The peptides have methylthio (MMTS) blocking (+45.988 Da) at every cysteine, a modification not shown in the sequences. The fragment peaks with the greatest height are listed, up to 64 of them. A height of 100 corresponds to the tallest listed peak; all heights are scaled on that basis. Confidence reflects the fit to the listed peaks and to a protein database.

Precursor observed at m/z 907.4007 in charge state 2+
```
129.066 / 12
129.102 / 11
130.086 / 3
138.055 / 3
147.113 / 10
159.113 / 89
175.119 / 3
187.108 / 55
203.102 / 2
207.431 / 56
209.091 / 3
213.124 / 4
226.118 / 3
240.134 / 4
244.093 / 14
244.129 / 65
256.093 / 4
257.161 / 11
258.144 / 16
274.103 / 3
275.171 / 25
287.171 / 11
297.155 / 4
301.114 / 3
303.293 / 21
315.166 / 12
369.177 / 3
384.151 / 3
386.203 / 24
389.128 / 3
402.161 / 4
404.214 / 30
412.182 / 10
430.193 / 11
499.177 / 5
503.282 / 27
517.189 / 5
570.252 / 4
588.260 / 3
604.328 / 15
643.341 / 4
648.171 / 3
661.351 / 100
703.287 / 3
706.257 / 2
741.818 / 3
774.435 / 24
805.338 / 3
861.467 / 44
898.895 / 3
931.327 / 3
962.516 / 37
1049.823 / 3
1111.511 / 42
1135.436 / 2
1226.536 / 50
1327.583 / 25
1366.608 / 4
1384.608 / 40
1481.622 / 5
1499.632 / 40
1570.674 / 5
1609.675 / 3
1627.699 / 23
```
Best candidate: SVGADGTDCTSIGTVEQK (0.99)
Elemental formula: C71H120N20O31S2
Calculated monoisotopic mass: 1812.7870 Da
Explained intensity: 88%
Bonds covered: 16 of 17
Protein match: Death-inducer obliterator 1 (Dido1, Q8C9B9)
Protein's organism: Mus musculus
Explained peaks:
y1	147.113
y2	275.171
y3	404.214
y4	503.282
y5	604.328
y6	661.351
y7	774.435
y8	861.467
y9	962.516
y10	1111.511
y11	1226.536
y12	1327.583
y13	1384.608
y14	1499.632
y15	1570.674
y16	1627.699
b2	187.108
b3	244.129
b4	315.166
b5	430.193
b7	588.260
b8	703.287
y1-H2O	129.102
y1-NH3	130.086
y2-H2O	257.161
y2-NH3	258.144
y3-H2O	386.203
y6-H2O	643.341
y13-H2O	1366.608
y14-H2O	1481.622
y16-H2O	1609.675
y16-H2O^2	805.338
b3-H2O	226.118
b4-H2O	297.155
b5-H2O	412.182
b7-H2O	570.252
b12-H2O	1135.436
a2	159.113
a4	287.171
precursor-NH3^2	898.895
int(GA)	129.066
int(GAD)	244.093
int(DGT-H2O)	256.093
int(DGT)	274.103
int(GADG)	301.114
int(DGTD)	389.128

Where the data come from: Biological source: Mus musculus. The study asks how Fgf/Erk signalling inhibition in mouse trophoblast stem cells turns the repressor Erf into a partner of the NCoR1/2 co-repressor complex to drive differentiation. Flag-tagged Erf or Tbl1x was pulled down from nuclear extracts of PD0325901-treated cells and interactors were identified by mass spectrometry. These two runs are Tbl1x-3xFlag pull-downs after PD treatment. The proteins were cleaved with trypsin. Ions fragmented via HCD.